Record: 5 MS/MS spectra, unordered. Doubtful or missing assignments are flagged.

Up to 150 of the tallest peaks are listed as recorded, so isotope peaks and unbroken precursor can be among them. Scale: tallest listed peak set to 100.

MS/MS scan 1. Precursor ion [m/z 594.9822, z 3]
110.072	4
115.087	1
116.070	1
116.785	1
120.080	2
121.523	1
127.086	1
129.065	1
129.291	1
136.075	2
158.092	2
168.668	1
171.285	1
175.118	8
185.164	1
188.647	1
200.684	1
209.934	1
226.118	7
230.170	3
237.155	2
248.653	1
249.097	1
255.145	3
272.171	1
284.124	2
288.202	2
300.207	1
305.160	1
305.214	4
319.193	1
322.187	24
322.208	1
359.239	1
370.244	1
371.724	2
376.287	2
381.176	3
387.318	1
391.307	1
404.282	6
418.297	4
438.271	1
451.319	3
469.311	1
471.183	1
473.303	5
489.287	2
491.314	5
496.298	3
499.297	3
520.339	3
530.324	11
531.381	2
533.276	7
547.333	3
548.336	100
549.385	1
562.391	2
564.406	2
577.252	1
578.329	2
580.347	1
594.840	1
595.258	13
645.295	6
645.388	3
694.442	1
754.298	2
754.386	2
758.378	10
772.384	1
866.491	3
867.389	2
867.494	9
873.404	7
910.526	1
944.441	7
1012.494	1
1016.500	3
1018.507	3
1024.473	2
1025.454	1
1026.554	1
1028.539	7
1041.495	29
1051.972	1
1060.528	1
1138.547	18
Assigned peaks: 175.118 y1+ +R, 288.202 y2+ +L, 359.239 y3+ +A, 496.298 y4+ +H, 248.653 y4++, 645.295 y5+ +C[+45.9877], 758.378 y6+ +L, 873.404 y7+ +D, 944.441 y8+ +A, 1041.495 y9+ +P, 1138.547 y10+ +P, 404.282 b1+ +[+304.2071]-V, 491.314 b2+ +S, 548.336 b3+ +G, 645.388 b4+ +P, 910.526 b7+ +PPA, 158.092 y1-NH3+, 1024.473 y9-NH3+, 473.303 b2-H2O+, 530.324 b3-H2O+, 376.287 a1+, 520.339 a3+, 284.124 int PAD, 322.187 int HAL, 381.176 int PPAD, 471.183 int LC[+45.9877]HA, 110.072 immonium H, 305.214 tag ion
Hits: {"[+304.2071]-VSGPPPADLC[+45.9877]HALR": "90%"}
Protein's organism: Mus musculus | Neutral mass: 1781.925 Da

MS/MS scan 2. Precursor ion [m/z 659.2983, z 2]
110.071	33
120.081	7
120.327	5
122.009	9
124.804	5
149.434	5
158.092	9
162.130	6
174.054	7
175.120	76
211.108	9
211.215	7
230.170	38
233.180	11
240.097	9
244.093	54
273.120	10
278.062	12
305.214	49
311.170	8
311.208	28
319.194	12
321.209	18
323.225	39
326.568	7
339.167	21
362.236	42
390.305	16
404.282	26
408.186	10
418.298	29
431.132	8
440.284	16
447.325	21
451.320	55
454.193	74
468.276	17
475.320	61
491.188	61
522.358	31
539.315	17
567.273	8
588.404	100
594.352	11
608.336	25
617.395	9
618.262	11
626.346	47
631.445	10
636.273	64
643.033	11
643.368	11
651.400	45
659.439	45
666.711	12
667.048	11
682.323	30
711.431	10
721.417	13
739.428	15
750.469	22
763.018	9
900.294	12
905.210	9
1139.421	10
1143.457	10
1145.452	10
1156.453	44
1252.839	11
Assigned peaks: no ion series assigned
Hits: not identified
Neutral mass: 1316.582 Da

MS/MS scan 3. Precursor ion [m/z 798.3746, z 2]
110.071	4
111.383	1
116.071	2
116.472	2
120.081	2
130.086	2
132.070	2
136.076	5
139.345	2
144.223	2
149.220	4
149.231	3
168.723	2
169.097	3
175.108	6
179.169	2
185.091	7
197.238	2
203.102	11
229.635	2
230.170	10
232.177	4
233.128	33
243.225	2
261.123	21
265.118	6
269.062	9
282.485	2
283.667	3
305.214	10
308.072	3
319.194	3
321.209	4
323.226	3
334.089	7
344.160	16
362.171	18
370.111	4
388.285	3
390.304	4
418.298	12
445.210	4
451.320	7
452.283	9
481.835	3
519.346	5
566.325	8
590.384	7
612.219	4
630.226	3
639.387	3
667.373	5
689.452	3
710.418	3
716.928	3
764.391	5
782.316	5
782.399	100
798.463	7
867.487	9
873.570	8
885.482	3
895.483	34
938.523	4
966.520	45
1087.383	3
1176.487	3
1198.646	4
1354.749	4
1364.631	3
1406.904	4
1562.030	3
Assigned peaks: 269.062 y2+ +TC[+45.9877], 370.111 y3+ +T, 630.226 y5+ +PY, 452.283 b1+ +[+304.2071]-F, 566.325 b2+ +N, 667.373 b3+ +T, 782.399 b4+ +D, 895.483 b5+ +I, 966.520 b6+ +A, 612.219 y5-H2O+, 764.391 b4-H2O+, 867.487 a5+, 938.523 a6+, 169.097 int AP, 175.108 int TT-CO, 185.091 int TT-H2O, 203.102 int TT, 233.128 int PY-CO, 261.123 int PY, 265.118 int YT, 344.160 int PYT-H2O, 362.171 int PYT, 120.081 immonium F, 136.076 immonium Y, 305.214 tag ion
Hits: {"[+304.2071]-FNTDIAPYTTC[+45.9877]": "90%"}
Protein's organism: Mus musculus | Neutral mass: 1594.735 Da

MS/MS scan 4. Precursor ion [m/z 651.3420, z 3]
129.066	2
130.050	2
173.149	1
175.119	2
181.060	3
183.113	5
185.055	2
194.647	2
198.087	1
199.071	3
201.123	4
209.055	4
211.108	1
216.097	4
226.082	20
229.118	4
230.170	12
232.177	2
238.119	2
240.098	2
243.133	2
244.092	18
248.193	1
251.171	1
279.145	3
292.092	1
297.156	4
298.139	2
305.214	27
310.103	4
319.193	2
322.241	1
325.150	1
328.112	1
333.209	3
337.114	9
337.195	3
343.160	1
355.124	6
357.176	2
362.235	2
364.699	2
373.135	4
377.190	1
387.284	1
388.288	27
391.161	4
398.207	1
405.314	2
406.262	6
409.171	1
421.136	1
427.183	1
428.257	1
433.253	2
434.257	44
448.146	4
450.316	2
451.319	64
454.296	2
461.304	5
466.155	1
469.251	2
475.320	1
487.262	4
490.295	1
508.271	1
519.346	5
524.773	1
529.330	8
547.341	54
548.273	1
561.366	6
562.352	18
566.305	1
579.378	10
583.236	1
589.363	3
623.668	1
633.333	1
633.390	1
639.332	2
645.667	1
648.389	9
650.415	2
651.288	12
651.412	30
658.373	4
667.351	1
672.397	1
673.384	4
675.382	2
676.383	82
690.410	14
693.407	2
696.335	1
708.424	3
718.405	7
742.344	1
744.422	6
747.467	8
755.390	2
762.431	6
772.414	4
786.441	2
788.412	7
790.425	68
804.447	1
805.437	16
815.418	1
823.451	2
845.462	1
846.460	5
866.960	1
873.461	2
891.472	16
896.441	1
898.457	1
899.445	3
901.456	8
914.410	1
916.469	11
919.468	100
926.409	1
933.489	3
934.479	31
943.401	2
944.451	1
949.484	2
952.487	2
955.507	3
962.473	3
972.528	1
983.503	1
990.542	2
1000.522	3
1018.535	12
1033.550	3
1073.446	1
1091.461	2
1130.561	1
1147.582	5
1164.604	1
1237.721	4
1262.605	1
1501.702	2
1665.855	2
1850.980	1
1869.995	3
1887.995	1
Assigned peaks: 451.319 y1+ +K(tmtpro), 579.378 y2+ +Q, 708.424 y3+ +E, 805.437 y4+ +N(-nh3), 934.479 y5+ +E, 1033.550 y6+ +V, 434.257 b1+ +(tmtpro)-E, 547.341 b2+ +L, 676.383 b3+ +E, 790.425 b4+ +N, 919.468 b5+ +E, 1018.535 b6+ +V, 1147.582 b7+ +E, 1501.702 b10+ +N(-nh3)EQ, 561.366 y2-H2O+, 562.352 y2-NH3+, 690.410 y3-H2O+, 788.412 y4-NH3+, 916.469 y5-H2O+, 508.271 y6-H2O++, 529.330 b2-H2O+, 658.373 b3-H2O+, 772.414 b4-H2O+, 901.456 b5-H2O+, 1000.522 b6-H2O+, 1130.561 b7-NH3+, 406.262 a1+, 519.346 a2+, 648.389 a3+, 762.431 a4+, 891.472 a5+, 990.542 a6+, 645.667 p-NH3+++, 201.123 int EV-CO, 211.108 int EV-H2O, 216.097 int EN-CO, 226.082 int EN-H2O, 229.118 int EV, 243.133 int LE, 244.092 int EN, 325.150 int NEV-H2O, 337.114 int N(-nh3)EQ-H2O, 343.160 int NEV, 355.124 int N(-nh3)EQ, 357.176 int LEN, 373.135 int ENE, 305.214 tag ion
Hits: {"(tmtpro)-ELENEVEN(-nh3)EQK(tmtpro)": "75%", "something unlisted": "25%"}
Neutral mass: 1951.004 Da

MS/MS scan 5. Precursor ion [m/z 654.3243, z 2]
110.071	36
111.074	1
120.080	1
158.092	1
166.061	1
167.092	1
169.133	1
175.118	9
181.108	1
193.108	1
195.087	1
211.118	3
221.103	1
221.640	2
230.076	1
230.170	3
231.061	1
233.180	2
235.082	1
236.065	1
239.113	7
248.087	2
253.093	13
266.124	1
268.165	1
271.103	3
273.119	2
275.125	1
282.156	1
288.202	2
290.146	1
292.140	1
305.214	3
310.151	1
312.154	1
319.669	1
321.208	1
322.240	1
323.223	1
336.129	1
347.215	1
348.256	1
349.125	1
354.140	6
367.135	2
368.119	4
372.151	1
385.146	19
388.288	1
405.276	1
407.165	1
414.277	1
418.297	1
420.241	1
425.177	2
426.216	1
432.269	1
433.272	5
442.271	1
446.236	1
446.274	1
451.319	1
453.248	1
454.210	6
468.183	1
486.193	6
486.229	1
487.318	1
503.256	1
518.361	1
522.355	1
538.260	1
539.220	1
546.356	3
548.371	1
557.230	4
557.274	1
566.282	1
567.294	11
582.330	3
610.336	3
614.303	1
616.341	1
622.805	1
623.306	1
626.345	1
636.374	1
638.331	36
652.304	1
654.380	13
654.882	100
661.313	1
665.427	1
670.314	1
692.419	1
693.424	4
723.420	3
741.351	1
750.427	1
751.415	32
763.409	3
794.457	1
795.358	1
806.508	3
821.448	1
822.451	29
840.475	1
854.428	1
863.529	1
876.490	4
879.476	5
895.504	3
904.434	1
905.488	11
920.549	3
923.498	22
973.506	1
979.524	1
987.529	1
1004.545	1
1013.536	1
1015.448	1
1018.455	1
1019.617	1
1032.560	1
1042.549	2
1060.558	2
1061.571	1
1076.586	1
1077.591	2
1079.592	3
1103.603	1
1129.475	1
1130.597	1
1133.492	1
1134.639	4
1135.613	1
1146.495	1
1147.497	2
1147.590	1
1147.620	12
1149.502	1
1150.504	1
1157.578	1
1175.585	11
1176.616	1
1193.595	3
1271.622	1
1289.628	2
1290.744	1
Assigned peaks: 248.087 y2+ +DN, 385.146 y3+ +H, 486.193 y4+ +T, 557.230 y5+ +A, 670.314 y6+ +L, 741.351 y7+ +A, 854.428 y8+ +L, 454.210 b1+ +[+304.2071]-C[+45.9877], 567.294 b2+ +L, 638.331 b3+ +A, 751.415 b4+ +L, 822.451 b5+ +A, 923.498 b6+ +T, 1060.558 b7+ +H, 1175.585 b8+ +D, 230.076 y2-H2O+, 231.061 y2-NH3+, 367.135 y3-H2O+, 368.119 y3-NH3+, 468.183 y4-H2O+, 539.220 y5-H2O+, 652.304 y6-H2O+, 905.488 b6-H2O+, 1042.549 b7-H2O+, 1157.578 b8-H2O+, 426.216 a1+, 610.336 a3+, 723.420 a4+, 794.457 a5+, 895.504 a6+, 1032.560 a7+, 1147.590 a8+, 211.118 int TH-CO, 221.103 int TH-H2O, 239.113 int TH, 253.093 int HD, 292.140 int ATH-H2O, 310.151 int ATH, 336.129 int THD-H2O, 354.140 int THD, 425.177 int ATHD, 110.071 immonium H, 305.214 tag ion, 111.074 immonium H M+1
Hits: {"[+304.2071]-C[+45.9877]LALATHDN": "90%"}
Protein's organism: Mus musculus | Neutral mass: 1306.634 Da

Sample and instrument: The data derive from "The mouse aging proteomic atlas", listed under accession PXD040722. The analysed material came from Mus musculus. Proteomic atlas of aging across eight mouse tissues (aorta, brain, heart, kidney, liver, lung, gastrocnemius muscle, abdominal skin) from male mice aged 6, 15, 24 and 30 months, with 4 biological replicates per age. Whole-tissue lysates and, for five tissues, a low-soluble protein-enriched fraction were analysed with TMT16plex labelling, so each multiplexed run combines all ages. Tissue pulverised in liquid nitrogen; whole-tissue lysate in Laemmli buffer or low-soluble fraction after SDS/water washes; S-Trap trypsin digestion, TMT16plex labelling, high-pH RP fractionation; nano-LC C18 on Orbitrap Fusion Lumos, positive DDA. Digestion of the proteins employed trypsin. Spectrometer: Orbitrap Fusion Lumos.